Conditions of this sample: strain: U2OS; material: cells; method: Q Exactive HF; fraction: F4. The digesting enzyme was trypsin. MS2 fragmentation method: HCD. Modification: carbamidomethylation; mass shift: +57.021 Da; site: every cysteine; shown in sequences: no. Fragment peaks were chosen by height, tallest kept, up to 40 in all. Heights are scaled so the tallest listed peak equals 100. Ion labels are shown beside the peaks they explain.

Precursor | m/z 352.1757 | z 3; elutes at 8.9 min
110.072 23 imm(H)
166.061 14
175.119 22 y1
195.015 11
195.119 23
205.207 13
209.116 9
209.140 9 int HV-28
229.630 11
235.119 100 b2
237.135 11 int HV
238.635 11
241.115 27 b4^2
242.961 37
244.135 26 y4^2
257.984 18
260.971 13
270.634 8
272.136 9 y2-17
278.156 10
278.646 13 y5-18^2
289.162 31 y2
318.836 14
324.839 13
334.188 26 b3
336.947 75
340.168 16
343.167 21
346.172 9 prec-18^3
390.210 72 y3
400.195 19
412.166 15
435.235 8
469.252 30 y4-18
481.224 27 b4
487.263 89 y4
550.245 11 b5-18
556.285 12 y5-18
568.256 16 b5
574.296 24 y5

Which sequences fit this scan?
{"PHVM[+15.9949]SPTNR": "99%"}

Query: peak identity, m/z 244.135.
m/z 244.135 is due to y4^2, that is, the last 4 residues (PTNR), charge 2+.

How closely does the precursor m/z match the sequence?
The theoretical value, m/z 352.1748, yields a relative error of +2.6 ppm.

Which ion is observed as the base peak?
Ion b2 is the peak at m/z 235.119: the first 2 residues (PH), charge 1+.